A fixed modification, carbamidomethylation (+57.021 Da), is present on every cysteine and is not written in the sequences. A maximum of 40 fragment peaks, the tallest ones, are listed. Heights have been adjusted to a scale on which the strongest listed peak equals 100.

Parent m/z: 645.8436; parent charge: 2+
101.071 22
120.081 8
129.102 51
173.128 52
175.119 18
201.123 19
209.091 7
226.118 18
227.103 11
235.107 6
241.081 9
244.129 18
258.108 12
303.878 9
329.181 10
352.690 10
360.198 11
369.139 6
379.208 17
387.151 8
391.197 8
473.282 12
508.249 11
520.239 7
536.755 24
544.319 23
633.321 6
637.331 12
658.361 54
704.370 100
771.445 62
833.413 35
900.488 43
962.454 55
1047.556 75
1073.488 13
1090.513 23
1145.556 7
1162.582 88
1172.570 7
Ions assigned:
175.119: y(1)
360.198: y(3)
473.282: y(4)
544.319: y(5)
658.361: y(6)
771.445: y(7)
900.488: y(8)
1047.556: y(9)
1162.582: y(10)
244.129: b(2)
391.197: b(3)
520.239: b(4)
633.321: b(5)
1145.556: y(10)-NH3
226.118: b(2)-H2O
227.103: b(2)-NH3
637.331: parent-NH3++
120.081: Imm-F
What it could be:
  KDFELNALNAR, 99%
Molecular formula: C56H91N17O18; Precursor mass error: -0.1 ppm; Share of listed intensity explained: 49%; Backbone bonds with an ion: 9 of 10; Source protein: Myosin-7 (MYH7, P12883); Position in protein: 1083-1093; Species: Homo sapiens; Order not fixed by the main ion series: N9-A10
Probably mixed in: SLQEEPVEGFR (2+, m/z 645.82): b(2) 201.123, b(3) 329.181, y(3) 379.208, y(4) 508.249, y(6) 704.370, y(7) 833.413, y(8) 962.454, y(9) 1090.513

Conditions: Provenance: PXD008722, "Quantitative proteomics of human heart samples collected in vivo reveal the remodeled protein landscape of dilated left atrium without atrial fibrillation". Organism of origin: Homo sapiens. Digested with trypsin. The spectra come from Q Exactive, and fragmentation was by HCD.